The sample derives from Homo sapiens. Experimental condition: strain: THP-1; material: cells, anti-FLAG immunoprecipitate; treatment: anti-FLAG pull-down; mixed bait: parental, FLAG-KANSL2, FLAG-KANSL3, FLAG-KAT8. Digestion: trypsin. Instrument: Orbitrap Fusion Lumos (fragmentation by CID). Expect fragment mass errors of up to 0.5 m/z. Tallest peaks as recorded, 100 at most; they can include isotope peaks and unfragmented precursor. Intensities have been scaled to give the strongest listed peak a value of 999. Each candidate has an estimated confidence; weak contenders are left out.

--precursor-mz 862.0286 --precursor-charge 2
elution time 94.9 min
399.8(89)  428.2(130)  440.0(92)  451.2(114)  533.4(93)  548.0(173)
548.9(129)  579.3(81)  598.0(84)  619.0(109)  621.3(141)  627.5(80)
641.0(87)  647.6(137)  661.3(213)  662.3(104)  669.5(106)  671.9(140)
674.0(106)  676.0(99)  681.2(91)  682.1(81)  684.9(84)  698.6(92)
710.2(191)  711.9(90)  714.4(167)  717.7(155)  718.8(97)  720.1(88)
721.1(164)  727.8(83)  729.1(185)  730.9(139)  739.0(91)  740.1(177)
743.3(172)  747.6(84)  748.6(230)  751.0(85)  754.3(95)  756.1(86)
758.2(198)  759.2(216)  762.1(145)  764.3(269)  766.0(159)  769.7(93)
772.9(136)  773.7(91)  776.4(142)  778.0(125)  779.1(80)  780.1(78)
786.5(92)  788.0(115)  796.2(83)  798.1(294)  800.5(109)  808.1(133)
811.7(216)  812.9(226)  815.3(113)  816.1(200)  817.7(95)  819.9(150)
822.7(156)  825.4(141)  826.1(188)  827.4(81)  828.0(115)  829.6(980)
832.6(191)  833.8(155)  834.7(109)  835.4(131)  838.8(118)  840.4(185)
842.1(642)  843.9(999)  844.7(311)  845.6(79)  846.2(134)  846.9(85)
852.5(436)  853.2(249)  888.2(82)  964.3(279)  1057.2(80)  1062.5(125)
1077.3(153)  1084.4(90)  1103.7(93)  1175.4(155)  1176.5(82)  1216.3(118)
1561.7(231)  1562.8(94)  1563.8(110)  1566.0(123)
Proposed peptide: (tmtpro)-LDLISESPIK(tmtpro) (moderate)
Neutral mass: 1722.043 Da
Peak annotations:
451.2: y1
661.3: y3
662.3: y3 iso1
759.2: b4
846.2: b5
964.3: y6
1062.5: b7